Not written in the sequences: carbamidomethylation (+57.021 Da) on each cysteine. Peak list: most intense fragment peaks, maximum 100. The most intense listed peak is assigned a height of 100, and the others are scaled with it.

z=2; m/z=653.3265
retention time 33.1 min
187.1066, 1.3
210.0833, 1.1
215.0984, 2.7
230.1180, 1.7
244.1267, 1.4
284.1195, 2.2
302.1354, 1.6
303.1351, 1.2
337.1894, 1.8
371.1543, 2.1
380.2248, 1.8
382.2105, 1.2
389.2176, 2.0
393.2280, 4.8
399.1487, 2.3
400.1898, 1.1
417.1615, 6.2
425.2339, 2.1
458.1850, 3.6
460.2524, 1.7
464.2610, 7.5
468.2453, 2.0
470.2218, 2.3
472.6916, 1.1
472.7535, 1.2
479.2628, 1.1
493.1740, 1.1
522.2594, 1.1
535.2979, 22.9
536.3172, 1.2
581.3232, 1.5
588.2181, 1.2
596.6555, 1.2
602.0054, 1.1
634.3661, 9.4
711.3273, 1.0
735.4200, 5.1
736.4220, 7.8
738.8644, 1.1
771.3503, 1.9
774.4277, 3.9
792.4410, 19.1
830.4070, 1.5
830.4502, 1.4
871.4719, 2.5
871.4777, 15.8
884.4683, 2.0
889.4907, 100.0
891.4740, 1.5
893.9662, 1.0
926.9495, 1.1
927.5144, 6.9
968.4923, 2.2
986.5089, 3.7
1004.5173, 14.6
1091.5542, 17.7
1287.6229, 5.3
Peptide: DVSDPGTVAAFAR (very strong)
Precursor error: +1.8 ppm
Matched intensity: 78%
Protein match: Bifunctional uridylyltransferase/uridylyl-removing enzyme (glnD, B8GWX0)
Protein positions: 595-607
Organism: Caulobacter vibrioides
Annotation: 889.49 y9; 535.30 y5; 792.44 y8; 1091.55 y11; 871.48 y9-H2O; 1004.52 y10; 634.37 y6; 464.26 y4; 417.16 b4; 735.42 y7; 393.23 y3; 774.43 y8-H2O; 986.51 y10-H2O; 215.10 b2; 399.15 b4-H2O; 284.12 b3-H2O; 371.15 int DPGT; 389.22 int VAAF; 771.35 b8; 302.14 b3; 187.11 a2

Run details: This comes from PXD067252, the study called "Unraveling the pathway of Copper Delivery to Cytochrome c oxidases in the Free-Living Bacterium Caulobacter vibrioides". The analysed material came from Caulobacter vibrioides NA1000. Recorded for this sample: strain: NA1000; material: whole cells. Proteolysis was carried out with trypsin. Acquisition was done on timsTOF Pro.